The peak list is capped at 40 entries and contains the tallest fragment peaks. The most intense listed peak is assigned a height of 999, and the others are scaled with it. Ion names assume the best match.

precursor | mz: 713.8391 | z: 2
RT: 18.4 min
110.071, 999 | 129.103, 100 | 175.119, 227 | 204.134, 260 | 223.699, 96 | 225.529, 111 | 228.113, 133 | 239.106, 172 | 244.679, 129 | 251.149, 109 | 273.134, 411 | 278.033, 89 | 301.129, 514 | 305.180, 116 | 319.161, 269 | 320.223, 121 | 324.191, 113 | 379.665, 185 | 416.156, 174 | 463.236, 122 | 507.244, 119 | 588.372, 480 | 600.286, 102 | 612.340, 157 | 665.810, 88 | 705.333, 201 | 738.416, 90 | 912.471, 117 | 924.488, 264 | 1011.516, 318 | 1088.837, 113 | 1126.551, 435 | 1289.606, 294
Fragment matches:
H immonium	110.071
b2	301.129
y11	1126.551
a2	273.134
y10	1011.516
y12	1289.606
y9	924.488
y1	175.119
p-NH3^2	705.333
b3	416.156
y6	612.340
Proposed peptides:
* HYDSPTNPAAPTR, probability 0.99
PTMs: none | Explained intensity: 55% | Bonds covered: 6 of 12 | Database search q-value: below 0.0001 | Observed mass: 1425.664 Da

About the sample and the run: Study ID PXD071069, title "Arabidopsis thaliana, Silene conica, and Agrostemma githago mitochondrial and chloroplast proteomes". Sample details: organism: Arabidopsis thaliana; strain: Col-0; material: purified chloroplasts from rosette leaves; time: about 9 weeks after sowing; medium: potting mix, short day (10 h light); extract: PreOmics iST lysis, S-trap tryptic digest. Protease: trypsin. Instrument = Q Exactive HF; fragmentation = HCD.